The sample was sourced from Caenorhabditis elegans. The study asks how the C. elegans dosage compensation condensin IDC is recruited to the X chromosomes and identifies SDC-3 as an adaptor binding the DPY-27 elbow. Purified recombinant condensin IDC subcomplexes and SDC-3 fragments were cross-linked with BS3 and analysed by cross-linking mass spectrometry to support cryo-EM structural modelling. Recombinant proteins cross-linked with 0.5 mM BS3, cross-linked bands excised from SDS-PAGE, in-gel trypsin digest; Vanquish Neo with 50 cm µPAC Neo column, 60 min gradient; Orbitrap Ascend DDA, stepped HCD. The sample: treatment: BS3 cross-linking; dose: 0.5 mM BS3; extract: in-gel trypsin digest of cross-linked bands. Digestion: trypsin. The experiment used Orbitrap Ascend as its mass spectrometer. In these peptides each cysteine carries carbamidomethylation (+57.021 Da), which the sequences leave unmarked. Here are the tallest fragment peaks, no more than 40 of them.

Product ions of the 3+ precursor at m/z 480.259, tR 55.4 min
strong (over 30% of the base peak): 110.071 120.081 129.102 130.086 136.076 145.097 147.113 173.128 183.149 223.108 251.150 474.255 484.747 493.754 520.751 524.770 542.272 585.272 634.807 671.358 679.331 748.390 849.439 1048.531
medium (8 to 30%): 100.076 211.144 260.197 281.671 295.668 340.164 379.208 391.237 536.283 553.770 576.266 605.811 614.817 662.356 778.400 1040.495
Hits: {"PLEIHTIEDMIK": 0.99}
Calculated monoisotopic mass: 1437.7538 Da
Explained intensity: 56%
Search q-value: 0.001
Protein match: Condensin complex subunit dpy-26 (dpy-26, G5EGE9)
Location: 78-89
Organism: Caenorhabditis elegans
Neutral mass: 1437.755 Da
Specificity: one end was not made by the enzyme
Order not shown by the fragments: E3-I4, I7-D9
Peaks accounted for: 147.113 -> y1, 260.197 -> y2, 391.237 -> y3, 748.390 -> y6, 849.439 -> y7, 493.754 -> y8++, 614.817 -> y10++, 671.358 -> y11++, 211.144 -> b2, 295.668 -> b5++, 1048.531 -> b9, 524.770 -> b9++, 129.102 -> y1-H2O, 130.086 -> y1-NH3, 484.747 -> y8-H2O++, 605.811 -> y10-H2O++, 662.356 -> y11-H2O++, 183.149 -> a2, 474.255 -> p-H2O+++, 251.150 -> int. IH, 110.071 -> immonium H